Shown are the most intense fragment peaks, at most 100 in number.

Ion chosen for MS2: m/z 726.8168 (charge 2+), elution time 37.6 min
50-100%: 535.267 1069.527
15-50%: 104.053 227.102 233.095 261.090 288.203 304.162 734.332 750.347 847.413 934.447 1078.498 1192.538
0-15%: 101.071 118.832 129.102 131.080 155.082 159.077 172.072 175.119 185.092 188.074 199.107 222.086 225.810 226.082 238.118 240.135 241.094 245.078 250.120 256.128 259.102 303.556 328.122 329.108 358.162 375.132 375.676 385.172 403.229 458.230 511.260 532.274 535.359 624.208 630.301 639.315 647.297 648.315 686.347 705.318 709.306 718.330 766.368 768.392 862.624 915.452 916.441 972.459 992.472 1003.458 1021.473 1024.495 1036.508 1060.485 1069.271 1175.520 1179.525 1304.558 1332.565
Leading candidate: MENGSSLSDEDLR (0.99)
Modified residues: none | Elemental formula: C56H93N17O26S | Error: -0.5 ppm | Intensity explained: 42% | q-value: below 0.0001 | Precursor neutral mass: 1451.619 Da
Annotated peaks:
Imm-M	104.053
internal NG	172.072
y1+	175.119
a2+	233.095
internal NGS-H2O	241.094
internal DE	245.078
internal NGS	259.102
b2+	261.090
y2+	288.203
internal EDL	358.162
b3+	375.132
y3+	403.229
y4+	532.274
y5+	647.297
y6+	734.332
y7+	847.413
y8-H2O+	916.441
y8+	934.447
y9-H2O+	1003.458
y9+	1021.473
y10-H2O+	1060.485
y10+	1078.498
y11-NH3+	1175.520
y11+	1192.538
y12-NH3+	1304.558
Looks chimeric with: GTPEPGPLNATDER [z=2] - b2+ 159.077, b3+ 256.128, y2+ 304.162, b4+ 385.172, y6+ 705.318, y8+ 915.452, y10+ 1069.527

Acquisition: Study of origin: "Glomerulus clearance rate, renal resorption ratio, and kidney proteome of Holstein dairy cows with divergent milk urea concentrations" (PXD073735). Organism of origin: Bos taurus. The digestion used trypsin. Acquired on Q Exactive HF.